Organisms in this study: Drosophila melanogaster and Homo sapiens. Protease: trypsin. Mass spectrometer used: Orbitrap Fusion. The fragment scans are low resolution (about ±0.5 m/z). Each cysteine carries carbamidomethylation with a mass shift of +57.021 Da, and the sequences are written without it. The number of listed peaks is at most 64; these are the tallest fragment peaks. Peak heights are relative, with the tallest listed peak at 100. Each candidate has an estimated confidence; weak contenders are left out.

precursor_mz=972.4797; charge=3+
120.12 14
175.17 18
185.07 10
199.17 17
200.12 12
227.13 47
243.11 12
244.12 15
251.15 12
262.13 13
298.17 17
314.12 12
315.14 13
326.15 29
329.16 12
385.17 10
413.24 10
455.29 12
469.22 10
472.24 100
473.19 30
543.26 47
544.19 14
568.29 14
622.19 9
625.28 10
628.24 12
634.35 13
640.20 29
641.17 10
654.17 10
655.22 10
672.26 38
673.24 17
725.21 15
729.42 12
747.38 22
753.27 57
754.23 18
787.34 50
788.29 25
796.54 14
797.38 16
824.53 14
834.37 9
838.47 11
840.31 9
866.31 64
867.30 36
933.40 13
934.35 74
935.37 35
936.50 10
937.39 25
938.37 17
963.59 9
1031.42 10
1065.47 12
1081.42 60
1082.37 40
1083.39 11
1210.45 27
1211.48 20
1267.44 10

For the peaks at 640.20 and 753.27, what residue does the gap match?
That is a gap of 113.07, so it matches leucine or isoleucine (L/I) (residue mass 113.08).

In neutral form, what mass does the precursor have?
The m/z less the proton mass (1.00728), all multiplied by 3, is 2914.417 Da.

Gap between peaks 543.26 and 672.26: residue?
A residue mass of 129.04, that of glutamate (E), matches the observed gap of 129.00.

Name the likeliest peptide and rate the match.
LHACSALIAQDSPEVLEFFDEAPISR, 99%

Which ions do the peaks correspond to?
120.12 is F immonium; 175.17 is y1; 251.15 is b2; 262.13 is y2; 469.22 is b9 2+; 472.24 is y4; 473.19 is y4 isotope; 543.26 is y5; 544.19 is y5 isotope; 622.19 is b6-H2O; 634.35 is b12 2+; 640.20 is b6; 641.17 is b6 isotope; 672.26 is y6; 673.24 is y6 isotope; 747.38 is b14 2+; 753.27 is b7; 754.23 is b7 isotope; 787.34 is y7; 788.29 is y7 isotope; 797.38 is b15 2+; 866.31 is b8; 867.30 is b8 isotope; 934.35 is y8; 935.37 is y8 isotope; 937.39 is b9; 938.37 is b9 isotope; 1065.47 is b10; 1081.42 is y9; 1082.37 is y9 isotope; 1210.45 is y10; 1211.48 is y10 isotope; 1267.44 is b12

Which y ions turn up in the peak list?
y1, y2, y4, y5, y6, y7, y8, y9 and y10.

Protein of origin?
RE13429p (CG10634, Q8IGW2, Drosophila melanogaster), residues 203 to 228; number of other genes with the same peptide: 1.

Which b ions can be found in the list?
b2, b6, b7, b8, b9, b10, b12, b14 and b15.